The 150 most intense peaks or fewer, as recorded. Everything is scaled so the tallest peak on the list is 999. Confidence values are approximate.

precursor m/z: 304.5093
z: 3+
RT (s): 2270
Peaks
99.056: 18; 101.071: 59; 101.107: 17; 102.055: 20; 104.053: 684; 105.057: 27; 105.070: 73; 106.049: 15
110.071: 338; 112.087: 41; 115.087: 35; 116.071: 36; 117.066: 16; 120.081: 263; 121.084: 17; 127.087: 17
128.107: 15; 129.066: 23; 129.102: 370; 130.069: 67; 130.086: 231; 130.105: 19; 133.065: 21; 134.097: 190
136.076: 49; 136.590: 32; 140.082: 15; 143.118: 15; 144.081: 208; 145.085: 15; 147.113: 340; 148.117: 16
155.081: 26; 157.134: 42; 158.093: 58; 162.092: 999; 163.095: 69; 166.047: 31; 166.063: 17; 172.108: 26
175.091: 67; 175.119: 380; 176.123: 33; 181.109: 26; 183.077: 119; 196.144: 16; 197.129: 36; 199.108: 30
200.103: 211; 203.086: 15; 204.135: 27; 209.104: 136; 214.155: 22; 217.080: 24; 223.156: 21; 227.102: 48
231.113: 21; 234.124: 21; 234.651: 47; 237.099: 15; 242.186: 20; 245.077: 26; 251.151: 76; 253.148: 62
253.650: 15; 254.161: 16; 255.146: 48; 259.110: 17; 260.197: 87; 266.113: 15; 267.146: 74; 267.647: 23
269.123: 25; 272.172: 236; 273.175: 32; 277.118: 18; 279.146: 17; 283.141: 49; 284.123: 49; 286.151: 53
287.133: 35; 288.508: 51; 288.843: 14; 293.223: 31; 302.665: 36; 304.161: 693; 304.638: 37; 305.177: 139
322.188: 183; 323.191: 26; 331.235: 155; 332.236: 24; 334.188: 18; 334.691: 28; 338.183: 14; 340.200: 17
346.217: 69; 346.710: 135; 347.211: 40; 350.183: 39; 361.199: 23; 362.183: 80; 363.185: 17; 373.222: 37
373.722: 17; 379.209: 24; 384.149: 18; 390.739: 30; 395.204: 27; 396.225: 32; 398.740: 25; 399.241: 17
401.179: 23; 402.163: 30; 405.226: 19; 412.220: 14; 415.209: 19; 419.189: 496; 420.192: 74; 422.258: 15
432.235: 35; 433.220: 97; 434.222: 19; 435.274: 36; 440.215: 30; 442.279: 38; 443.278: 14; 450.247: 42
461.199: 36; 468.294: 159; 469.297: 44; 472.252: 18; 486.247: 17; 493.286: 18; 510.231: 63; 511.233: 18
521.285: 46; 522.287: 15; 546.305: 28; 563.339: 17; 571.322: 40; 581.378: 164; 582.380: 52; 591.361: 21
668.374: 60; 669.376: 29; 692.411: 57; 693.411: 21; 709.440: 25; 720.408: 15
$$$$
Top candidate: MAQIHALK (secure)
Molecular formula: C40H70N12O10S
Calculated monoisotopic mass: 910.5059 Da
Mass error: +0.2 ppm
Bonds covered: 7 of 7
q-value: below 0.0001
Protein match: Carboxylic ester hydrolase (Bmcce-7, E1CGA6)
Taxon: Bombyx mori
Residues the ladder does not order: none
Matched peaks: imm. M 104.053; y1-H2O 129.102; y1 147.113; imm. H 110.071; y1-NH3 130.086; internal IHA 322.188; y5 581.378; y4 468.294; y3 331.235; y6-NH3 2+ 346.710; y2 260.197; a2 175.091; imm. Q 101.071; y6-NH3 692.411; y5 isotope 582.380; y4 2+ 234.651; y4 isotope 469.297; internal AQIH 450.247; y6-NH3 2+ isotope 347.211; internal IHAL 435.274; y7 2+ 390.739; imm. M isotope 105.057; internal IHA isotope 323.191; y6 709.440; internal QIH 379.209; y3 isotope 332.236; y6-NH3 isotope 693.411; y2-H2O 242.186; y1-H2O isotope 130.105; imm. K 101.107; y1 isotope 148.117; b2 203.086

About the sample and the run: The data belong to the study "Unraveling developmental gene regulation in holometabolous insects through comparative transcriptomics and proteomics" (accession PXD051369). Species: Bombyx mori. Sample details: material: whole animal; time: pupa, day 3 post-pupation; stage: pupa. Digest: trypsin. Instrument: Orbitrap Exploris 480; fragmentation: HCD.